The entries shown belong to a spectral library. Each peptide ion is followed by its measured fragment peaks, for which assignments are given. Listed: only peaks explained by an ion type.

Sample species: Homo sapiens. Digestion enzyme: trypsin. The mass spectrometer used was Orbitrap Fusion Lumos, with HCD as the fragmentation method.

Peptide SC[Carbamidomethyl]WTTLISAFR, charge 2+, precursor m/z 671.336
159.09(0.46) (Imm-W),175.12(0.24) (y(1)),248.07(1.00) (b(2))
480.26(0.37) (y(4)),593.34(0.59) (y(5)),706.43(0.29) (y(6))
807.48(0.84) (y(7)),908.52(0.97) (y(8)),1094.60(0.94) (y(9))
Confidence: 99%

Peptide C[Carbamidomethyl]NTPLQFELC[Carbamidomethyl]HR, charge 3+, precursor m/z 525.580
120.08(0.59) (Imm-F),133.04(0.37) (a(1)),175.12(0.30) (y(1))
183.15(0.27) (internal-PL-CO),211.15(0.16) (internal-PL),258.06(0.25) (b(2)-NH3)
275.08(0.56) (b(2)),277.12(0.10) (internal-FE),293.15(0.11) (y(4)++)
312.18(0.20) (y(2)),339.20(0.27) (internal-PLQ),348.67(0.11) (y(5)-H2O++)
359.10(0.13) (b(3)-NH3),376.13(0.43) (b(3)),431.21(0.16) (y(6)++)
472.21(0.62) (y(3)),486.23(0.17) (y(7)-H2O++),486.73(0.34) (y(7)-NH3++)
495.24(0.11) (y(7)++),551.78(0.15) (y(8)++),568.26(0.19) (b(5)-H2O)
569.25(0.10) (b(5)-NH3),585.30(1.00) (y(4)),586.26(0.09) (b(5))
591.79(0.14) (y(9)-NH3++),600.31(0.65) (y(9)++),650.83(0.28) (y(10)++)
696.32(0.24) (b(6)-H2O),989.47(0.51) (y(7)),1102.55(0.18) (y(8))
Confidence: 99%

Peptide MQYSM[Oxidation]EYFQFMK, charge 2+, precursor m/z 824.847
120.08(0.17) (Imm-F),136.08(0.41) (Imm-Y),147.11(0.28) (y(1))
243.08(0.22) (b(2)-NH3),260.11(1.00) (b(2)),261.12(0.33) (y(2)-NH3)
278.15(0.17) (y(2)),425.22(0.18) (y(3)),863.42(0.25) (y(6))
992.46(0.25) (y(7)),1226.53(0.29) (y(9)),1325.60(0.31) (y(10)-CH4SO)
1326.59(0.33) (y(10)-CH4SO M+1),1389.59(0.41) (y(10))
Confidence: 99%

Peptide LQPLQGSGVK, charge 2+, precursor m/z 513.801
147.11(0.02) (y(1)),183.15(0.05) (internal-PL-CO),211.15(0.03) (internal-PL)
214.16(0.02) (a(2)),225.12(0.13) (b(2)-NH3),242.15(0.25) (b(2))
303.20(0.01) (y(3)),339.20(0.04) (b(3)),390.24(0.02) (y(4))
393.23(0.22) (y(8)++),447.26(0.08) (y(5)),483.26(0.01) (internal-PLQGS)
540.28(0.02) (internal-PLQGSG),557.31(0.02) (y(6)-H2O),558.29(0.04) (y(6)-NH3)
575.32(0.10) (y(6)),688.40(0.07) (y(7)),767.45(0.03) (y(8)-H2O)
785.46(1.00) (y(8)),896.49(0.03) (y(9)-NH3)
Confidence: 99%

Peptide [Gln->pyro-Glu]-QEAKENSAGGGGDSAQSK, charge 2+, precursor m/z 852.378
129.10(1.00) (y(1)-H2O),147.11(0.19) (y(1)),200.14(0.34) (internal-AK)
216.14(0.12) (y(2)-H2O),234.15(0.61) (y(2)),344.19(0.15) (y(3)-H2O)
345.18(0.18) (y(3)-NH3),362.21(0.27) (y(3)),433.24(0.18) (y(4))
440.22(0.15) (b(4)),520.28(0.62) (y(5)),551.25(0.35) (b(5)-H2O)
569.26(0.60) (b(5)),683.30(0.16) (b(6)),692.33(0.10) (y(7))
732.34(0.11) (y(16)++),732.84(0.19) (y(16)++ M+1),749.35(0.20) (y(8))
753.31(0.11) (b(7)-NH3),806.37(0.27) (y(9)),824.35(0.11) (b(8)-NH3)
843.38(0.28) (parent-H2O++),843.87(0.70) (parent-NH3++),863.39(0.92) (y(10))
934.43(0.61) (y(11)),1021.46(0.84) (y(12)),1118.48(0.11) (y(13)-NH3)
1135.50(0.34) (y(13)),1184.49(0.19) (b(13)),1247.52(0.15) (y(14)-NH3)
1264.55(0.25) (y(14))
Confidence: 99%